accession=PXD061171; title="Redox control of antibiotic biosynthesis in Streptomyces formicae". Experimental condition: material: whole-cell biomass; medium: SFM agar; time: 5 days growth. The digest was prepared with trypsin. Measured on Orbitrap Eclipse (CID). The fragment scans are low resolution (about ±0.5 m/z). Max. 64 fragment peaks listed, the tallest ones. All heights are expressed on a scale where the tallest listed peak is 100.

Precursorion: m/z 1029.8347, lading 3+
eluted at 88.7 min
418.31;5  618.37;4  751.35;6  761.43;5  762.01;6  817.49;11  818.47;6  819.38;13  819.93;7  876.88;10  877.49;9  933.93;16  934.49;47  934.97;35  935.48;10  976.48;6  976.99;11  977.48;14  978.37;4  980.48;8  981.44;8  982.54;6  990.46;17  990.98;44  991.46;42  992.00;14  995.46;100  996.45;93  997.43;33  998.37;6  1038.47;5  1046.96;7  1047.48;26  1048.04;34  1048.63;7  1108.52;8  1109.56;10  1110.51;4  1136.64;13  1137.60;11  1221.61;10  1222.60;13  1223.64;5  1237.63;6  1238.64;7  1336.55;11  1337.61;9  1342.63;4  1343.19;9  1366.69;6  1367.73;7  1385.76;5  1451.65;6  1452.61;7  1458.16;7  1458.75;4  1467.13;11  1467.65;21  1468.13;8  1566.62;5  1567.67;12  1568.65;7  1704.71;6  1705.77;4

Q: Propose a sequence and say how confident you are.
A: (tmtpro)-LAEAGAYGVTFHDDDLIPFGSSDTER, probability 0.99

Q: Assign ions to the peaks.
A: y9 (995.46) | b16²⁺ (990.98) | b17²⁺ (1047.48) | b15²⁺ (933.93) | y9-H2O (977.48) | b9 (1136.64) | b13²⁺ (819.38) | b9 M+1 (1137.60) | b6 (817.49) | y12 (1336.55) | y11 (1221.61) | b14²⁺ (876.88) | y12 M+1 (1337.61) | y10 (1108.52) | b7 (980.48) | y13 (1451.65) | y7 (751.35) | b10 (1237.63) | b6 M+1 (818.47) | y17²⁺ (976.48) | b11-H2O (1366.69) | y14 (1566.62) | b1 (418.31) | b12²⁺ (761.43) | b23²⁺ (1342.63) | y9-H2O M+1 (978.37) | b3 (618.37)

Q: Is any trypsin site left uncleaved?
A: Missed sites: 0.

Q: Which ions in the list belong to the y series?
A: y7, y9, y10, y11, y12, y13, y14 and y17.

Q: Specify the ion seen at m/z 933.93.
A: The peak at m/z 933.93 is b15²⁺: the first 15 residues (LAEAGAYGVTFHDDD), charge 2+.

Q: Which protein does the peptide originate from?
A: Xylose isomerase (xylA, A0A291Q1V4), residues 43 to 68.